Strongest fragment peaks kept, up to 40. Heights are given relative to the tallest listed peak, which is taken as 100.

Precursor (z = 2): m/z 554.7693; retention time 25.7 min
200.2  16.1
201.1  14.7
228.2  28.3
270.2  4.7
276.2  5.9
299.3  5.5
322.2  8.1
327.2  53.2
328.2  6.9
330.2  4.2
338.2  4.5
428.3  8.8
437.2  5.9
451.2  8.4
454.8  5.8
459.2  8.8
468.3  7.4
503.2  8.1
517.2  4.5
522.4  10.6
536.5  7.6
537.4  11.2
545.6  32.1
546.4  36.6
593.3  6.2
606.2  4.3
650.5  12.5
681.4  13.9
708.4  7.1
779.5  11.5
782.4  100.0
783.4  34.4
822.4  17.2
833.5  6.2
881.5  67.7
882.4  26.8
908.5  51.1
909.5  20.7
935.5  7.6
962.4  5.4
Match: NLVTEDVM[Dioxidation]R
P(correct): 0.90
Mods: dioxidation on M8
Chemical formula: C44H77N13O18S
Precursor mass error: +0.9 ppm
Organism: Homo sapiens
Stretches of unproven order: N1-L2, E5-D6, M8-R9
What each peak is:
200.2  16.1 a2
201.1  14.7 n/a
228.2  28.3 b2
270.2  4.7 n/a
276.2  5.9 n/a
299.3  5.5 a3
322.2  8.1 n/a
327.2  53.2 b3
328.2  6.9 n/a
330.2  4.2 n/a
338.2  4.5 y2
428.3  8.8 b4
437.2  5.9 y3
451.2  8.4 n/a
454.8  5.8 n/a
459.2  8.8 n/a
468.3  7.4 n/a
503.2  8.1 n/a
517.2  4.5 n/a
522.4  10.6 n/a
536.5  7.6 n/a
537.4  11.2 n/a
545.6  32.1 prec-18^2+
546.4  36.6 n/a
593.3  6.2 n/a
606.2  4.3 n/a
650.5  12.5 n/a
681.4  13.9 y5
708.4  7.1 n/a
779.5  11.5 n/a
782.4  100.0 y6
783.4  34.4 y6 13C
822.4  17.2 n/a
833.5  6.2 n/a
881.5  67.7 y7
882.4  26.8 y7 13C
908.5  51.1 n/a
909.5  20.7 n/a
935.5  7.6 n/a
962.4  5.4 n/a

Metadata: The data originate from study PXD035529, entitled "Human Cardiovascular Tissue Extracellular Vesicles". The sample: organism: Homo sapiens; material: carotid artery tissue extracellular vesicles. Proteolytic enzyme: trypsin. Tandem mass spectra were obtained on Orbitrap Fusion Lumos by means of CID fragmentation. Fragment tolerance: 0.5 m/z.